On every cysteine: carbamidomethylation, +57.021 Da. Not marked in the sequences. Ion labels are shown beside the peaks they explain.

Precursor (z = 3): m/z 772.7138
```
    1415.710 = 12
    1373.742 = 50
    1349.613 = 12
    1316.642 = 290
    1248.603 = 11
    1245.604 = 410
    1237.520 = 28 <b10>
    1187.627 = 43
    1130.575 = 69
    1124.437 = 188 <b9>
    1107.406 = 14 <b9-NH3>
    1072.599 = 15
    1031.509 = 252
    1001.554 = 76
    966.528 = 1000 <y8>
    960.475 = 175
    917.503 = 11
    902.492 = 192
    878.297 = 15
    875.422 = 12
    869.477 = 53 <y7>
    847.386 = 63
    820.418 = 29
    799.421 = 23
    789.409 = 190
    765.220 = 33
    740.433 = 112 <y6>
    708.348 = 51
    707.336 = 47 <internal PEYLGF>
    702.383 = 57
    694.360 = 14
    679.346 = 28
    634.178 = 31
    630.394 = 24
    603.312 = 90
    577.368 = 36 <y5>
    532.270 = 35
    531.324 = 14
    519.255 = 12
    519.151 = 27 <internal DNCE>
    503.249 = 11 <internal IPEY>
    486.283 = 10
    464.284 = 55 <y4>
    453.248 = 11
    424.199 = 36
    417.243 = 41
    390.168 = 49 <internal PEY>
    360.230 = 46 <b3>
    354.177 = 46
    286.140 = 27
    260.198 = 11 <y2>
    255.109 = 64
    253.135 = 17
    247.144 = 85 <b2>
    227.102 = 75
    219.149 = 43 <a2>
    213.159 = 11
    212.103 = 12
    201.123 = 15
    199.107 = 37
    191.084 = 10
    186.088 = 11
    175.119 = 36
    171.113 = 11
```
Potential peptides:
1) VFIMDNCEDLIPEYLGFIK [high]
PTMs: only the fixed ones; Formula: C107H162N22O31S2; Matched intensity: 39%

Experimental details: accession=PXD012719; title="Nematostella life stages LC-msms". Source species: Nematostella vectensis. Peptides were generated by digestion with trypsin. MS used: Q Exactive. Peaks come from MaxQuant's processed lists, in which most multiply charged fragments are given as 1+.